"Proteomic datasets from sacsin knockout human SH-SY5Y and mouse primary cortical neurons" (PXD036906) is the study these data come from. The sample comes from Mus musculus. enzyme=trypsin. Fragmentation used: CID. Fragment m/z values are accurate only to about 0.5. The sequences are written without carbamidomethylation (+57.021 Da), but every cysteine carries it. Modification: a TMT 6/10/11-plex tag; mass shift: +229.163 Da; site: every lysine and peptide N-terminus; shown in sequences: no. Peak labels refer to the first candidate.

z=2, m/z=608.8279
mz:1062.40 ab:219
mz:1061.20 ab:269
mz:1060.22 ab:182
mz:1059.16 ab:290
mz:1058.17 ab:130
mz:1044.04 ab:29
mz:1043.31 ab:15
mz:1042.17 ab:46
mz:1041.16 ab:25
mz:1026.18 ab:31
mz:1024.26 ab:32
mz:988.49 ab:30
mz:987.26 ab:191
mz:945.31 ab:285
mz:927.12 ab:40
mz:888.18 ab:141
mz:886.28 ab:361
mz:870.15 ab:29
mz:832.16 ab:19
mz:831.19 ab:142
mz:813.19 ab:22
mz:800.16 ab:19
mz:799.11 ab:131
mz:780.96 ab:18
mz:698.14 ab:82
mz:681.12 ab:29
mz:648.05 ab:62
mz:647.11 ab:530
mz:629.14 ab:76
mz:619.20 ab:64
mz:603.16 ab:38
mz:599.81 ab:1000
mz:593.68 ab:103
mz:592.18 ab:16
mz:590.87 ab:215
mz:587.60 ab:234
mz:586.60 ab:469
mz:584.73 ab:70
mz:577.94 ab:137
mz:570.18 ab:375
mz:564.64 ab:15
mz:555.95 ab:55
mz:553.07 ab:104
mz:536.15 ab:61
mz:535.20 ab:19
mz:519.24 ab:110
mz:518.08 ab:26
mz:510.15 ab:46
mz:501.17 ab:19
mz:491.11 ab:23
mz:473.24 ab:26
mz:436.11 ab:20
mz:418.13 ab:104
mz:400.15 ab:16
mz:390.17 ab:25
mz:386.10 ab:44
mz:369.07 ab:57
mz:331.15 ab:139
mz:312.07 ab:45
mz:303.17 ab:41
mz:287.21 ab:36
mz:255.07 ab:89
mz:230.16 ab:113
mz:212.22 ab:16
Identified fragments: [(386.10, "y4"), (473.24, "y5 +S"), (570.18, "y6 +P"), (698.14, "y7 +Q"), (799.11, "y8 +T"), (886.28, "y9 +S"), (331.15, "b1 +T"), (418.13, "b2 +S"), (519.24, "b3 +T"), (647.11, "b4 +Q"), (831.19, "b6 +PS"), (888.18, "b7 +G"), (945.31, "b8 +G"), (255.07, "y2-NH3"), (312.07, "y3-NH3"), (369.07, "y4-NH3"), (553.07, "y6-NH3"), (681.12, "y7-NH3"), (501.17, "b3-H2O"), (629.14, "b4-H2O"), (813.19, "b6-H2O"), (1024.26, "b9-H2O"), (303.17, "a1"), (390.17, "a2"), (491.11, "a3"), (619.20, "a4"), (599.81, "parent-H2O²⁺"), (648.05, "b4 iso1"), (800.16, "y8 iso1"), (832.16, "b6 iso1")]
What it could be:
  TSTQPSGGPR | 99%
Calculated monoisotopic mass: 1215.6411 Da | Error: +0.2 ppm | Explained intensity: 56% | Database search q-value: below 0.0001 | Protein: Zinc finger RNA binding protein 2 (Zfr2, E9Q5M4) | Taxon: Mus musculus